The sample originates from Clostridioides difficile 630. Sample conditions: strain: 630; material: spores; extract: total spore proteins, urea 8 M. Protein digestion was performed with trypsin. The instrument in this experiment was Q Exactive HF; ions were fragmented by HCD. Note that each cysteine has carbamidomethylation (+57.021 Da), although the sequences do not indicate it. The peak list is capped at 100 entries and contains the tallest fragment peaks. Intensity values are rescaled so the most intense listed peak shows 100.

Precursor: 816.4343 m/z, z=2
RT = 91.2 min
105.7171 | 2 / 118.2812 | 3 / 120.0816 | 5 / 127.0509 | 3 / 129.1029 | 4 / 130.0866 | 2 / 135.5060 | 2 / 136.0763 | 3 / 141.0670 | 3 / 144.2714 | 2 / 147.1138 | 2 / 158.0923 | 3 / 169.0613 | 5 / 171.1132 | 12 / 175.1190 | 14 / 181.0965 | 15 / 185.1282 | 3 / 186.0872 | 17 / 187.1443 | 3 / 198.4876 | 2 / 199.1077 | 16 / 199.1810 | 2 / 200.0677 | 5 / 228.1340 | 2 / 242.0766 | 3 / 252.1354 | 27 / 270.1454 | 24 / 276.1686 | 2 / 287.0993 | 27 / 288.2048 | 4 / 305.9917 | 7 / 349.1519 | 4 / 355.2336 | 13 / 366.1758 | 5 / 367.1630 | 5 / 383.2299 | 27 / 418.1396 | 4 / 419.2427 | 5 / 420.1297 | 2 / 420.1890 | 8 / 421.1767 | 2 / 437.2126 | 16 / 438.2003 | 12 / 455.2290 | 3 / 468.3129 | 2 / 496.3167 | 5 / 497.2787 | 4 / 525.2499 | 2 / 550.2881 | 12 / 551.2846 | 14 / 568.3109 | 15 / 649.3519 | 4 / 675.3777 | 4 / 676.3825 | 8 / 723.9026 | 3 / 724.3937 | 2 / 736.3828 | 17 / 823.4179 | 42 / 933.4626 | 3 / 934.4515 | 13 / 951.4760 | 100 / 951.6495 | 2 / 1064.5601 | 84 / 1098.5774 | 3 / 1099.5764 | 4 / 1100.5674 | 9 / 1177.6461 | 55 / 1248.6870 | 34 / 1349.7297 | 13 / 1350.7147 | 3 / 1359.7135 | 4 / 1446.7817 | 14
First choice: ANPTALIQSSVMMLR
Est. probability: 99%
Mods: none
Formula: C69H122N20O21S2
Monoisotopic mass: 1630.8535 Da
Explained intensity: 81%
Bond coverage: 13 of 14
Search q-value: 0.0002
Species: Clostridioides difficile
Order not fixed by the main ion series: A1-N2
Peaks accounted for: a2 (158.0923); b2-NH3 (169.0613); internal PT-CO (171.1132); y1 (175.1190); internal PT-H2O (181.0965); internal AL (185.1282); b2 (186.0872); internal PT (199.1077); internal PTA-H2O (252.1354); internal PTA (270.1454); y2 (288.2048); internal LIQ (355.2336); b4-H2O (366.1758); b4-NH3 (367.1630); internal PTAL (383.2299); y3 (419.2427); b5-H2O (437.2126); b5-NH3 (438.2003); b5 (455.2290); internal PTALI (496.3167); y4 (550.2881); b6-NH3 (551.2846); b6 (568.3109); y5 (649.3519); y12++ (675.3777); y13++ (723.9026); y6 (736.3828); y7 (823.4179); y8-H2O (933.4626); y8-NH3 (934.4515); y8 (951.4760); y9 (1064.5601); y10 (1177.6461); y11 (1248.6870); y12 (1349.7297); y13 (1446.7817)